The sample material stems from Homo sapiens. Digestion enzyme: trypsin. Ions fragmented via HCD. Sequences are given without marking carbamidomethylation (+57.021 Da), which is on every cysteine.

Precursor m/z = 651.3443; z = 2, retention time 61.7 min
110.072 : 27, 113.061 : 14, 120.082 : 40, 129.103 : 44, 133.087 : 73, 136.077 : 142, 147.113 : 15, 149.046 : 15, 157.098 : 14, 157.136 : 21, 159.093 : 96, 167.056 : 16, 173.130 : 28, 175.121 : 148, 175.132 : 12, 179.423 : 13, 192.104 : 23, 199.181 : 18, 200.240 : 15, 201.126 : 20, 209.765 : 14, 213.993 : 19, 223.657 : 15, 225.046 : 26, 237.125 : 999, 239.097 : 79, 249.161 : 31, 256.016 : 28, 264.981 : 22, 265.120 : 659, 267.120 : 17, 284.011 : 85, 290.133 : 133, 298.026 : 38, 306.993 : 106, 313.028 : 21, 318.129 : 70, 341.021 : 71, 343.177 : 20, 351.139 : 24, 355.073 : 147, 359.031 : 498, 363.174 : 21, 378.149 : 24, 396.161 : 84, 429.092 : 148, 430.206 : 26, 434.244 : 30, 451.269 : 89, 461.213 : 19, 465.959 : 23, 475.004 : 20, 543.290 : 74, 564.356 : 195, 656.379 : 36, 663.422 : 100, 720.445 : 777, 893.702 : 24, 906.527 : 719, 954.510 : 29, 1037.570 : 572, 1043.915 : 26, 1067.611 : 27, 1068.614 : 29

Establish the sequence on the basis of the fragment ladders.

The uncharged mass of the precursor at m/z 651.3443 (2+) is 1300.674 Da.

The y series goes from the C-terminus, and its starting value is water plus a proton (19.018):
y1 175.121: +156.103 = R
y3 451.269: +276.148 = a mass that would fit L/I + Y
y4 564.356: +113.087 = L/I
y5 663.422: +99.066 = V
y6 720.445: +57.023 = G
y7 906.527: +186.082 = W
y8 1037.570: +131.043 = M
From the last y ion to the intact peptide (MH+): 264.11 = a mass that would fit T + Y

b-ion ladder, read starting at the N-terminus, from a single proton (1.007):
b2 265.120: +264.113 = a mass that would fit T + Y
b3 396.161: +131.041 = M

These singly charged ions give only part of the sequence: [264.113 Da]MWGVL[276.148 Da]R. L stands for leucine or isoleucine, which have the same mass.

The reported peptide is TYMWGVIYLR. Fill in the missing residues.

Gap 264.113 -> TY (264.111)
Gap 276.148 -> YL (276.147)
Whole peptide: calculated 1300.664 Da, measured 1300.674.

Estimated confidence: 99%
Ions assigned:
- a2, 237.125
- y6, 720.445
- y7, 906.527
- b2, 265.120
- y8, 1037.570
- y4, 564.356
- y1, 175.121
- immonium Y, 136.077
- int MW-CO, 290.133
- y5, 663.422
- immonium W, 159.093
- y3, 451.269
- b3, 396.161
- int MW, 318.129
- int GV-CO, 129.103
- y3-NH3, 434.244
- b3-H2O, 378.149
- int WGV, 343.177
- int GV, 157.098